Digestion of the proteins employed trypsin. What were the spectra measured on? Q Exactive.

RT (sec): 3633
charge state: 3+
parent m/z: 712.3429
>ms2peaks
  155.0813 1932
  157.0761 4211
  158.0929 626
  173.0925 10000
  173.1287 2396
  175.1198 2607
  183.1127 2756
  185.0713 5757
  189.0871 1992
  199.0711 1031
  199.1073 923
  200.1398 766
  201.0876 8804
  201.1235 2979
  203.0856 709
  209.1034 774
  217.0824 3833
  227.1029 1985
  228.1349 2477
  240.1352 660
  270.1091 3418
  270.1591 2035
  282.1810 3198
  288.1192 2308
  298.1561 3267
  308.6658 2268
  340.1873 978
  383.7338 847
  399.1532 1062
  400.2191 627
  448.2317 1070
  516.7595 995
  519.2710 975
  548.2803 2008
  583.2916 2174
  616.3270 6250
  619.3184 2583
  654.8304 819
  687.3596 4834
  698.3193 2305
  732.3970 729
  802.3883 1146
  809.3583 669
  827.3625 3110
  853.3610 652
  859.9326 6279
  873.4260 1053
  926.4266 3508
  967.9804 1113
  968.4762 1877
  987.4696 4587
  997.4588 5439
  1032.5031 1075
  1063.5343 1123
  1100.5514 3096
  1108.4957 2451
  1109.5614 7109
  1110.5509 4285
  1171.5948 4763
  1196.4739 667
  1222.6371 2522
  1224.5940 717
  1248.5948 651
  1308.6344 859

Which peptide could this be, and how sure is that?
AESEPELAHAINADAPAAMAR
Estimated confidence: firm
Runners-up: -

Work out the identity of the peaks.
{"175.1198": "y(1)", "448.2317": "y(4)", "519.2710": "y(5)", "616.3270": "y(6)", "308.6658": "y(6) 2+", "687.3596": "y(7)", "802.3883": "y(8)", "873.4260": "y(9)", "987.4696": "y(10)", "1100.5514": "y(11)", "1171.5948": "y(12)", "1308.6344": "y(13)", "654.8304": "y(13) 2+", "859.9326": "y(17) 2+", "967.9804": "y(19) 2+", "1032.5031": "y(20) 2+", "201.0876": "b(2)", "288.1192": "b(3)", "827.3625": "b(8)", "158.0929": "y(1)-NH3", "270.1091": "b(3)-H2O", "399.1532": "b(4)-H2O", "809.3583": "b(8)-H2O", "173.0925": "a(2)", "189.0871": "int. ES-CO", "199.0711": "int. ES-H2O", "199.1073": "int. EP-CO", "200.1398": "int. IN-CO", "203.0856": "int. AM", "209.1034": "int. AH", "217.0824": "int. ES", "227.1029": "int. EP", "228.1349": "int. IN", "240.1352": "int. APA", "340.1873": "int. PEL", "548.2803": "int. PELAH", "619.3184": "int. PELAHA", "968.4762": "y(19) 2+ isotope"}
Probably mixed in: VTVQAVEDGFMTK (2+, m/z 712.86): b(2) 201.1235, y(5) 583.2916, y(6) 698.3193, y(8) 926.4266, y(11) 1224.5940